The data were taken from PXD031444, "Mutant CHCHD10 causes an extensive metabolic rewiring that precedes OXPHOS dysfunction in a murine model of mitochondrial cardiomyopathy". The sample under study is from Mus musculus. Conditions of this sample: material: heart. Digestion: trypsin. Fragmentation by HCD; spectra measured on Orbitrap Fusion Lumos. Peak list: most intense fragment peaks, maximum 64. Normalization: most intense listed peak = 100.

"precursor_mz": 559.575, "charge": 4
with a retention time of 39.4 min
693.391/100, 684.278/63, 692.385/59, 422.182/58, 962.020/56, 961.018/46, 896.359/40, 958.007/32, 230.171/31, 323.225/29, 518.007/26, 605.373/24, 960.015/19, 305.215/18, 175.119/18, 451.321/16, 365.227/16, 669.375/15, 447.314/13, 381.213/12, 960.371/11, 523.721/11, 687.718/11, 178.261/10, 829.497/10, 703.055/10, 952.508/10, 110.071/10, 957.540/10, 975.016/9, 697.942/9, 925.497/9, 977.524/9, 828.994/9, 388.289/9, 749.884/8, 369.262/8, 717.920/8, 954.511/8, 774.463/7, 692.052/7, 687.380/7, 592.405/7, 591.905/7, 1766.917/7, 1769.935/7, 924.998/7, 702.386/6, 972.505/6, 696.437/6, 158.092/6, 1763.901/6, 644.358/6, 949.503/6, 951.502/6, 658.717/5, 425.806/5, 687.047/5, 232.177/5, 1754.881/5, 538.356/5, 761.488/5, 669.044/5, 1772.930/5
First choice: (+304.21)-K(+304.21)LGK(+304.21)PDFDC(+57.02)SR, probability 0.99
PTMs: a TMTpro tag on the N-terminus, a TMTpro tag on K1, a TMTpro tag on K4 and carbamidomethylation on C9
Bond coverage: 7 of 10
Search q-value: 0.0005
Source protein: FAD-linked sulfhydryl oxidase ALR (Gfer, P56213)
Residues whose order the peaks leave open: G3-K4, P5-D6, F7-D8
Explained peaks: 158.092 -> y_1-NH3, 175.119 -> y_1, 305.215 -> intact tag, 369.262 -> b_1²⁺, 422.182 -> y_3, 425.806 -> b_2²⁺, 447.314 -> b_4³⁺, 518.007 -> b_6³⁺, 605.373 -> b_8³⁺, 658.717 -> b_9³⁺, 684.278 -> y_5, 749.884 -> y_10²⁺, 896.359 -> y_7